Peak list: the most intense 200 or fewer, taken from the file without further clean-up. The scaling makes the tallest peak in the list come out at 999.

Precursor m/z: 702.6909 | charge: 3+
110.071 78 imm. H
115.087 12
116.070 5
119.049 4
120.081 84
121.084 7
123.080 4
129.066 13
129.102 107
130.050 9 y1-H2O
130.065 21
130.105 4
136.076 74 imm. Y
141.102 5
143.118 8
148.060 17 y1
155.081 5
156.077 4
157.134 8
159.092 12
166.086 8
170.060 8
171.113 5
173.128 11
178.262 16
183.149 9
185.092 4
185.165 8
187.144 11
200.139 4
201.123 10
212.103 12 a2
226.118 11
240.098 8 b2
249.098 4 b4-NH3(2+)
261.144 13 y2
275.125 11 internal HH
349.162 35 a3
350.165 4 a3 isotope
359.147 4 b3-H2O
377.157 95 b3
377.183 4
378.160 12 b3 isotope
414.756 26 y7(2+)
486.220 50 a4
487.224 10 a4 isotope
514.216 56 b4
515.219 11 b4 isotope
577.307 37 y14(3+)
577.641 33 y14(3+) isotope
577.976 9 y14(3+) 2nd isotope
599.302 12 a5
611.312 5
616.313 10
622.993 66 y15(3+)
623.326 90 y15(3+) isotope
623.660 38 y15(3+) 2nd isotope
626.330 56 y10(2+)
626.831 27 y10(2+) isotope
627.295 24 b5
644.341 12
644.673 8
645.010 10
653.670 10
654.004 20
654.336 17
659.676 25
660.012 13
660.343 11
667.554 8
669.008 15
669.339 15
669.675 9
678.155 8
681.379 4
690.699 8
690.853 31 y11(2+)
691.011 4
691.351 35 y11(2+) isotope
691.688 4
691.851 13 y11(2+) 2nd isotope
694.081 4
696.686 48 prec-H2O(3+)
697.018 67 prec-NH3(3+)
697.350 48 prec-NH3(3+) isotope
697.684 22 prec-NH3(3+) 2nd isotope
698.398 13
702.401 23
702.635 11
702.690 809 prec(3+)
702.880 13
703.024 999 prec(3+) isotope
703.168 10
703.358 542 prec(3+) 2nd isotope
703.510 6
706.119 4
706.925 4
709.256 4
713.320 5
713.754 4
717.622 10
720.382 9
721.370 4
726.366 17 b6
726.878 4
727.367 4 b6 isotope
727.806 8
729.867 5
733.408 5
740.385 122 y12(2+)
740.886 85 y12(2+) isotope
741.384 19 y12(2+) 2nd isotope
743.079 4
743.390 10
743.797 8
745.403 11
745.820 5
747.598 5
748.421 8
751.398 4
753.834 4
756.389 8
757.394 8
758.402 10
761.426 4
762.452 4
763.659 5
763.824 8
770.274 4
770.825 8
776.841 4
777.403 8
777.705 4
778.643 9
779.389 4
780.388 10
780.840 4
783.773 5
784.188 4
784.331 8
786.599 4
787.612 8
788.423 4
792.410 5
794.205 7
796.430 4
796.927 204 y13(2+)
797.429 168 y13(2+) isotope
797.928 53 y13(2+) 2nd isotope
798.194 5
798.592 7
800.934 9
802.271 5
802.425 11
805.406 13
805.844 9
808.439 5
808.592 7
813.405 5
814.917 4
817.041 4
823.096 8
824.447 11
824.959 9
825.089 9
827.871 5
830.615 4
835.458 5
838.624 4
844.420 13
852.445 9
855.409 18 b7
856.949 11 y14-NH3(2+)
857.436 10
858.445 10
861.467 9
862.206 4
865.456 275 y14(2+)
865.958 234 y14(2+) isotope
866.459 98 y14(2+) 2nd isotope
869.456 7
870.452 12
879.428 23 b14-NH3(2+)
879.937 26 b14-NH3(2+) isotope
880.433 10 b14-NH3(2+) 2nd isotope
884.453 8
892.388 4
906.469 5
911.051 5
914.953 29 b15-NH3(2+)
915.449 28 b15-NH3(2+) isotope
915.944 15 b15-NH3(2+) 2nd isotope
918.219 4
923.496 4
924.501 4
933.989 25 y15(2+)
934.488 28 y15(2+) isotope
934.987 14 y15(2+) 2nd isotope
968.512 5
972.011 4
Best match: (pyro)-QQHHLVEYMERRLAALE
Conf.: 0.99
Formula: C92H144N28O27S | Theoretical neutral mass: 2105.0476 Da | Error: +1.5 ppm | Bond coverage: 9 of 16 | Protein: Olfactomedin-like protein 3 (OLFML3, Q9NRN5) | Organism: Homo sapiens | Observed mass: 2105.051 Da | Residues the ladder does not order: Q1-Q2, Y8-E10, R11-A15

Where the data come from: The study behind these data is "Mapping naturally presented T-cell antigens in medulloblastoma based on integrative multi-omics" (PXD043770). The sample originates from Homo sapiens. These are peptides measured without any protease digest. MS2 spectra: HCD, acquired on Orbitrap Fusion Lumos.